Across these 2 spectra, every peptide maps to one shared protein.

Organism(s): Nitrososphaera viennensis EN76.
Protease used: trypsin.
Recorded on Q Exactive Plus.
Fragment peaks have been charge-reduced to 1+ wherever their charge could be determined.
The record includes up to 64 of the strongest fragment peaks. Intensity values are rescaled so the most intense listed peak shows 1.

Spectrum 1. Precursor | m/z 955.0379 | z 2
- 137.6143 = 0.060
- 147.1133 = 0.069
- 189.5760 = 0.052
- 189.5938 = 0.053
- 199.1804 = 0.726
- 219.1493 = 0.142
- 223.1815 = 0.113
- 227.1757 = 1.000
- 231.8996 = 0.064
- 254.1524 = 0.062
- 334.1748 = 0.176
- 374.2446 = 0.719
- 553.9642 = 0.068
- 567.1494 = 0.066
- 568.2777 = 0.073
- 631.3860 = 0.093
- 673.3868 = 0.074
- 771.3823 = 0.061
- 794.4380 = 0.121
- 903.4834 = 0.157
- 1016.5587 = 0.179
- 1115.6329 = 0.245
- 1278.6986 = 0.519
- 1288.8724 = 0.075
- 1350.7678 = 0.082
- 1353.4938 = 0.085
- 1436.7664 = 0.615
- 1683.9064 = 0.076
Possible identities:
1) IIFVSAYVLETLQDAVK: 0.99
Matched peaks:
- 137.6143 = 0.060 <?>
- 147.1133 = 0.069 <y1>
- 189.5760 = 0.052 <?>
- 189.5938 = 0.053 <?>
- 199.1804 = 0.726 <a2>
- 219.1493 = 0.142 <?>
- 223.1815 = 0.113 <?>
- 227.1757 = 1.000 <b2>
- 231.8996 = 0.064 <?>
- 254.1524 = 0.062 <?>
- 334.1748 = 0.176 <int(FVS)>
- 374.2446 = 0.719 <b3>
- 553.9642 = 0.068 <?>
- 567.1494 = 0.066 <?>
- 568.2777 = 0.073 <?>
- 631.3860 = 0.093 <b6>
- 673.3868 = 0.074 <y6>
- 771.3823 = 0.061 <?>
- 794.4380 = 0.121 <?>
- 903.4834 = 0.157 <y8>
- 1016.5587 = 0.179 <y9>
- 1115.6329 = 0.245 <y10>
- 1278.6986 = 0.519 <y11>
- 1288.8724 = 0.075 <?>
- 1350.7678 = 0.082 <?>
- 1353.4938 = 0.085 <?>
- 1436.7664 = 0.615 <y13>
- 1683.9064 = 0.076 <?>

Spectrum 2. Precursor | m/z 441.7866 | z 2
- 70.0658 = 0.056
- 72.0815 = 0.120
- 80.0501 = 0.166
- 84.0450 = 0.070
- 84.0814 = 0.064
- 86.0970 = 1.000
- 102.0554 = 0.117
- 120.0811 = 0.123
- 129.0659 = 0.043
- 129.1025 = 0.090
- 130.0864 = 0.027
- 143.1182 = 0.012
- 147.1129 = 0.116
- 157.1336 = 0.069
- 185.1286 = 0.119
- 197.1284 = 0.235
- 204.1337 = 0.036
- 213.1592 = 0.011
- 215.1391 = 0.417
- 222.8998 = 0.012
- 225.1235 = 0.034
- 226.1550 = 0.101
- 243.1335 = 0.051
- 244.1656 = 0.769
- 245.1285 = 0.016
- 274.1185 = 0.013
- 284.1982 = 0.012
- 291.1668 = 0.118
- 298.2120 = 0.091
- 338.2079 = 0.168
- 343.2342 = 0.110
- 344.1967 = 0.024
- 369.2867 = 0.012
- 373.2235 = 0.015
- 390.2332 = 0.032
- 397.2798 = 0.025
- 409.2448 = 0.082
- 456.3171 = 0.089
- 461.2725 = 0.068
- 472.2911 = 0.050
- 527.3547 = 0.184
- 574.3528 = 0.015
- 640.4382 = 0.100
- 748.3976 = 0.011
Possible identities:
1) EILALVPK: 0.99
Matched peaks:
- 70.0658 = 0.056 <Imm-P>
- 72.0815 = 0.120 <Imm-V>
- 80.0501 = 0.166 <?>
- 84.0450 = 0.070 <Imm-E-H2O>
- 84.0814 = 0.064 <Imm-K-NH3>
- 86.0970 = 1.000 <Imm-L/I>
- 102.0554 = 0.117 <a1>
- 120.0811 = 0.123 <?>
- 129.0659 = 0.043 <?>
- 129.1025 = 0.090 <y1-H2O>
- 130.0864 = 0.027 <y1-NH3>
- 143.1182 = 0.012 <?>
- 147.1129 = 0.116 <y1>
- 157.1336 = 0.069 <int(LA-CO)>
- 185.1286 = 0.119 <int(LA)>
- 197.1284 = 0.235 <int(VP)>
- 204.1337 = 0.036 <?>
- 213.1592 = 0.011 <int(LV)>
- 215.1391 = 0.417 <a2>
- 222.8998 = 0.012 <?>
- 225.1235 = 0.034 <b2-H2O>
- 226.1550 = 0.101 <y2-H2O>
- 243.1335 = 0.051 <b2>
- 244.1656 = 0.769 <y2>
- 245.1285 = 0.016 <?>
- 274.1185 = 0.013 <?>
- 284.1982 = 0.012 <int(ALV)>
- 291.1668 = 0.118 <?>
- 298.2120 = 0.091 <int(ILA)>
- 338.2079 = 0.168 <b3-H2O>
- 343.2342 = 0.110 <y3>
- 344.1967 = 0.024 <?>
- 369.2867 = 0.012 <?>
- 373.2235 = 0.015 <?>
- 390.2332 = 0.032 <?>
- 397.2798 = 0.025 <int(LALV)>
- 409.2448 = 0.082 <b4-H2O>
- 456.3171 = 0.089 <y4>
- 461.2725 = 0.068 <?>
- 472.2911 = 0.050 <?>
- 527.3547 = 0.184 <y5>
- 574.3528 = 0.015 <?>
- 640.4382 = 0.100 <y6>
- 748.3976 = 0.011 <?>

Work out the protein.
Putative signal transduction response regulator, receiver domain (NVIE_015260, A0A060HRE3).

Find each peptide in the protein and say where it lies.
EILALVPK (125-132), IIFVSAYVLETLQDAVK (135-151).

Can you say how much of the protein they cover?
Coverage by residue: 25 of 220 (11%).